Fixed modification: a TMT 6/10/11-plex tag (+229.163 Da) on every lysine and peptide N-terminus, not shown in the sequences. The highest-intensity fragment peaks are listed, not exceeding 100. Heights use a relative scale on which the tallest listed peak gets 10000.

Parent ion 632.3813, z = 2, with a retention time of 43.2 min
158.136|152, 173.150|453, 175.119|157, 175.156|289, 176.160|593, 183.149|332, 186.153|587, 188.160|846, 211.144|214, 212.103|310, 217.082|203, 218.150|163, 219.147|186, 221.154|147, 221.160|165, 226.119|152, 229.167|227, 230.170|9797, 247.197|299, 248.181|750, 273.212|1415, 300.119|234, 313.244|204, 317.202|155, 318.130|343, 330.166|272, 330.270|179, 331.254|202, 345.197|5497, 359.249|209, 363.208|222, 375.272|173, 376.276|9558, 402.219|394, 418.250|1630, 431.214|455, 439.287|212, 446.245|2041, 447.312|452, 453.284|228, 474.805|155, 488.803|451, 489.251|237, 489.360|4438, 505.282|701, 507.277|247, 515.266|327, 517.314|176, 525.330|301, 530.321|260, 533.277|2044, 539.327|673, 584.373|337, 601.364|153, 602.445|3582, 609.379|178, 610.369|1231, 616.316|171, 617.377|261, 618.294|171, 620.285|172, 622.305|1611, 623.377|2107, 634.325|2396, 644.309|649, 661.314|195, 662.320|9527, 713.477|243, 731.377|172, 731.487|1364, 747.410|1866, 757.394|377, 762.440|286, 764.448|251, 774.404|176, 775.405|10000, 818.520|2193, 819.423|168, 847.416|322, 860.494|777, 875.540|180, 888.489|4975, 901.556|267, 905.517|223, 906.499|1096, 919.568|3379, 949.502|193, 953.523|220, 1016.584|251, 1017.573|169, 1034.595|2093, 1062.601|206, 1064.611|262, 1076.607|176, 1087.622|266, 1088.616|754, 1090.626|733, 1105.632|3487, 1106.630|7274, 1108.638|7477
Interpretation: DTSELIK
Est. probability: 99%
Chemical formula: C50[13C]8H100N10[15N]2O18 | Mass error: -0.6 ppm | Share of listed intensity explained: 65% | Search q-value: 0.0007 | Protein match: Apolipophorins (apolpp, Q9V496) | Observed mass: 1262.748 Da
What each peak is: 217.082 is internal SE, 230.170 is tag ion, 300.119 is internal TSE-18, 317.202 is a1, 318.130 is internal TSE, 330.166 is internal SEL, 345.197 is b1, 359.249 is y1-17, 376.276 is y1, 418.250 is a2, 431.214 is internal TSEL, 446.245 is b2, 489.360 is y2, 505.282 is a3, 515.266 is b3-18, 533.277 is b3, 602.445 is y3, 623.377 is prec-18(2+), 634.325 is a4, 644.309 is b4-18, 662.320 is b4, 713.477 is y4-18, 731.487 is y4, 747.410 is a5, 757.394 is b5-18, 775.405 is b5, 818.520 is y5, 860.494 is a6, 888.489 is b6, 901.556 is y6-18, 919.568 is y6

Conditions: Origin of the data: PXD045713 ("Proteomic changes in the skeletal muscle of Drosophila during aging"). The analysed material came from Drosophila melanogaster. Sample conditions: run type: fraction series; strain: w1118; material: thorax (skeletal muscle), male; mixed conditions: age 1 week and 8 weeks; fraction: 11. Peptides were produced with trypsin as the protease. MS instrument: Orbitrap Fusion | fragmentation: HCD.